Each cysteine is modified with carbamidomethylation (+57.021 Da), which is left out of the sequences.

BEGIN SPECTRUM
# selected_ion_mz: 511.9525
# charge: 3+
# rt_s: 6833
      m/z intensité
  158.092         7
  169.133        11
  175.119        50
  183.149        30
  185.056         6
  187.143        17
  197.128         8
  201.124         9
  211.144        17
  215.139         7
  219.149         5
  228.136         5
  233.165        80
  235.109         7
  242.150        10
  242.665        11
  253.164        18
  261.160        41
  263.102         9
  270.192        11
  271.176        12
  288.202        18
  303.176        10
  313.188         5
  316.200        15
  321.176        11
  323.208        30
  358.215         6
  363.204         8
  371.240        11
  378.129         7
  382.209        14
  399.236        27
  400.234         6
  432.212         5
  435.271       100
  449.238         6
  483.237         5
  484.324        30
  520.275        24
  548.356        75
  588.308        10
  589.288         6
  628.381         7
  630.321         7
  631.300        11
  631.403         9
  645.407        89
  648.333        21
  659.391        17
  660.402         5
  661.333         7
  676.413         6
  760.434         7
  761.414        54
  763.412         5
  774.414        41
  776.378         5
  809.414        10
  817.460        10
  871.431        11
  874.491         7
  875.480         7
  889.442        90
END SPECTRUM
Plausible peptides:
1) LREIFDDPLFIR	99%
Mass error: +0.4 ppm | Bond coverage: 9 of 11 | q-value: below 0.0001 | Protein match: Transcriptional regulator, LysR-family (phcA, Q1LJ26) | Residues: 42-53
Peak assignments: y1-NH3 = 158.092; y1 = 175.119; internal PL-CO = 183.149; internal PL = 211.144; internal IF-CO = 233.165; internal FD-CO = 235.109; b2-NH3 = 253.164; internal IF = 261.160; internal FD = 263.102; b2 = 270.192; y2-NH3 = 271.176; y2 = 288.202; y5++ = 323.208; internal PLF = 358.215; a3 = 371.240; internal FDD = 378.129; b3-NH3 = 382.209; b3 = 399.236; y3 = 435.271; y4 = 548.356; y5-NH3 = 628.381; y5 = 645.407; b5 = 659.391; y6 = 760.434; b6 = 774.414; b7-H2O = 871.431; b7 = 889.442

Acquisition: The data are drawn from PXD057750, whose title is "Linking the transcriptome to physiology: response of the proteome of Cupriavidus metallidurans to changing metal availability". Sample species: Cupriavidus metallidurans CH34. Sample conditions: medium: Tris-buffered mineral salt medium with sodium gluconate. Proteins were cut into peptides with trypsin. Acquisition details: instrument Orbitrap Exploris 480, fragmentation HCD.